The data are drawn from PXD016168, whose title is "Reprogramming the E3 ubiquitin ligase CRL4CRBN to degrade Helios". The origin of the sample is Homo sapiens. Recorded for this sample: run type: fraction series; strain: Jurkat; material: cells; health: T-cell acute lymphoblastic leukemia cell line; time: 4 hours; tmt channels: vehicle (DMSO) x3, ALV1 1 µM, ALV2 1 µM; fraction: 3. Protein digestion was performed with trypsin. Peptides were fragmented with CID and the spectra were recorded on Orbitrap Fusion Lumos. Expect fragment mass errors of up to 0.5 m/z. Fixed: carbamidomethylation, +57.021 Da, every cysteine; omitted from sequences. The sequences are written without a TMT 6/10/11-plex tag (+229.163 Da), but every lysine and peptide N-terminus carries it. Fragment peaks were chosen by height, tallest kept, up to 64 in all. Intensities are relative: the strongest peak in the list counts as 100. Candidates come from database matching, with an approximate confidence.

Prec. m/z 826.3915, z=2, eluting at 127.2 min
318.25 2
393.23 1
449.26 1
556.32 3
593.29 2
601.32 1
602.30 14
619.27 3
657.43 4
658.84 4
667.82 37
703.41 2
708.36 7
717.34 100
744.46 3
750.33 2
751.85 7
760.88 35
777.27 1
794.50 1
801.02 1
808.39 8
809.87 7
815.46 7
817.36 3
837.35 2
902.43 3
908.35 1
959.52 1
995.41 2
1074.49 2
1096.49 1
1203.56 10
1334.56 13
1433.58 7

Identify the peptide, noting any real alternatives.
YYTSASGDEMVSL - 99%

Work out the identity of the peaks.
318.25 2 [y3]
393.23 1 [b1]
449.26 1 [y4]
556.32 3 [b2]
593.29 2 [unassigned]
601.32 1 [unassigned]
602.30 14 [unassigned]
619.27 3 [unassigned]
657.43 4 [b3]
658.84 4 [unassigned]
667.82 37 [unassigned]
703.41 2 [unassigned]
708.36 7 [unassigned]
717.34 100 [unassigned]
744.46 3 [b4]
750.33 2 [unassigned]
751.85 7 [unassigned]
760.88 35 [unassigned]
777.27 1 [unassigned]
794.50 1 [unassigned]
801.02 1 [unassigned]
808.39 8 [unassigned]
809.87 7 [unassigned]
815.46 7 [b5]
817.36 3 [precursor-H2O(2+)]
837.35 2 [y8]
902.43 3 [b6]
908.35 1 [unassigned]
959.52 1 [b7]
995.41 2 [unassigned]
1074.49 2 [b8]
1096.49 1 [unassigned]
1203.56 10 [b9]
1334.56 13 [b10]
1433.58 7 [b11]

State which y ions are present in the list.
y3, y4 and y8.

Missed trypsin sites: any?
Zero.

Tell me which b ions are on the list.
b1, b2, b3, b4, b5, b6, b7, b8, b9, b10 and b11.

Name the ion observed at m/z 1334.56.
m/z 1334.56 is labelled b10, which refers to the first 10 residues (YYTSASGDEM), charge 1+.